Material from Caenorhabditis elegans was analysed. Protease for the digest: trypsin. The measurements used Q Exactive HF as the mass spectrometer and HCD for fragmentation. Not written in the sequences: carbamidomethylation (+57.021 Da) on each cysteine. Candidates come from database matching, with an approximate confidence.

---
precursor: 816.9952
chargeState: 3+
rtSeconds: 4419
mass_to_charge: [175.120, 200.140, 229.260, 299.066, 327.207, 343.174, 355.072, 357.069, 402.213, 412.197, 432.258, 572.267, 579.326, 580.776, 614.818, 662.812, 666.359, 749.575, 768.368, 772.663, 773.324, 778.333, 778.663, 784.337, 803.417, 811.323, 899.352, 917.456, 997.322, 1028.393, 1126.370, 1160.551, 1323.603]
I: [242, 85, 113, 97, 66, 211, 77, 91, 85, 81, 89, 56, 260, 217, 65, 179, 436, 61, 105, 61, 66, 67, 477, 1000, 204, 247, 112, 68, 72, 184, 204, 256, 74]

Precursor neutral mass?
Evaluating 3 × (m/z − 1.00728) gives 2447.964 Da.

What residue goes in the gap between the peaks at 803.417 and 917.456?
The difference is 114.039, which corresponds to asparagine (N), residue mass 114.043.

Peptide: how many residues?
21 residues long.

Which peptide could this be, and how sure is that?
RADS[Phospho]EENDEYGGENHSFSAVR
Match confidence: 0.99

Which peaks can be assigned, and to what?
175.12	y1+
343.17	b3+
402.21	y7++
412.20	b4-H3PO4+
432.26	y4+
572.27	y11-NH3++
579.33	y5+
580.78	y11++
666.36	y6+
784.34	y14++
803.42	y7+
811.32	precursor-NH3+++
899.35	b8-H3PO4+
917.46	y8+
997.32	b8+
1028.39	b9-H3PO4+
1126.37	b9+
1160.55	y11+
1323.60	y12+

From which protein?
E3 ubiquitin-protein ligase UBR5 (ubr-5, G5EDT9), residues 1051 to 1071.

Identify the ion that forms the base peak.
For m/z 784.337, the assignment is y14++: the last 14 residues (DEYGGENHSFSAVR), charge 2+.